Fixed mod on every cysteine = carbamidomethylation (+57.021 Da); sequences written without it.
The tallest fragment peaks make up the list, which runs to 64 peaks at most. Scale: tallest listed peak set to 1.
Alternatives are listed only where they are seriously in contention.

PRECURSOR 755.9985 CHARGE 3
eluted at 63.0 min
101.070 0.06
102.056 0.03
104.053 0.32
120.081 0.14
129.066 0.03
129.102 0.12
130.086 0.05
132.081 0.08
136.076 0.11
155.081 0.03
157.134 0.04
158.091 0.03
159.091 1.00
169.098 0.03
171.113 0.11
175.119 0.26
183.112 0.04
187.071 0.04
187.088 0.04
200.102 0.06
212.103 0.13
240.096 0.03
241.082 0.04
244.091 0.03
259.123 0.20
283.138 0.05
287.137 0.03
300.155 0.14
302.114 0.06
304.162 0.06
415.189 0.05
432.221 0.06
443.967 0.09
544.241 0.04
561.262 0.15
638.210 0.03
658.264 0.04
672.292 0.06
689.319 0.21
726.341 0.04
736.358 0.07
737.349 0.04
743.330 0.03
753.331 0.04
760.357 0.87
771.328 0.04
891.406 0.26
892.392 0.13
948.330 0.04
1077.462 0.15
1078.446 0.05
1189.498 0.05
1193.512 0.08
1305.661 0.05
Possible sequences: {"IGEIDDGAATMDWMAQEQER": "99%"}
Modifications: none
Elemental formula: C93H144N26O36S2
Precursor error: +2.6 ppm
Backbone bonds with an ion: 10 of 19
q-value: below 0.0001
Order not fixed by the main ion series: I1-G2, I4-D12
Annotated peaks:
101.070 0.06 <imm(Q)>
102.056 0.03 <imm(E)>
104.053 0.32 <imm(M)>
120.081 0.14 <?>
129.066 0.03 <internal-GA>
129.102 0.12 <?>
130.086 0.05 <?>
132.081 0.08 <?>
136.076 0.11 <?>
155.081 0.03 <?>
157.134 0.04 <?>
158.091 0.03 <y_1-17>
159.091 1.00 <imm(W)>
169.098 0.03 <?>
171.113 0.11 <b_2>
175.119 0.26 <y_1>
183.112 0.04 <?>
187.071 0.04 <internal-GE>
187.088 0.04 <?>
200.102 0.06 <internal-AQ>
212.103 0.13 <?>
240.096 0.03 <?>
241.082 0.04 <?>
244.091 0.03 <internal-DGA>
259.123 0.20 <?>
283.138 0.05 <?>
287.137 0.03 <y_2-17>
300.155 0.14 <b_3>
302.114 0.06 <internal-DW>
304.162 0.06 <y_2>
415.189 0.05 <y_3-17>
432.221 0.06 <y_3>
443.967 0.09 <?>
544.241 0.04 <y_4-17>
561.262 0.15 <y_4>
638.210 0.03 <?>
658.264 0.04 <?>
672.292 0.06 <y_5-17>
689.319 0.21 <y_5>
726.341 0.04 <?>
736.358 0.07 <?>
737.349 0.04 <?>
743.330 0.03 <y_6-17>
753.331 0.04 <b_8-18>
760.357 0.87 <y_6>
771.328 0.04 <?>
891.406 0.26 <y_7>
892.392 0.13 <?>
948.330 0.04 <?>
1077.462 0.15 <?>
1078.446 0.05 <?>
1189.498 0.05 <b_12>
1193.512 0.08 <?>
1305.661 0.05 <?>

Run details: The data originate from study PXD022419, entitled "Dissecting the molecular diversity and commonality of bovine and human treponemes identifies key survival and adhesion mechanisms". Recorded for this sample: material: cell pellet. Proteolytic enzyme: trypsin. Instrument of acquisition: Q Exactive.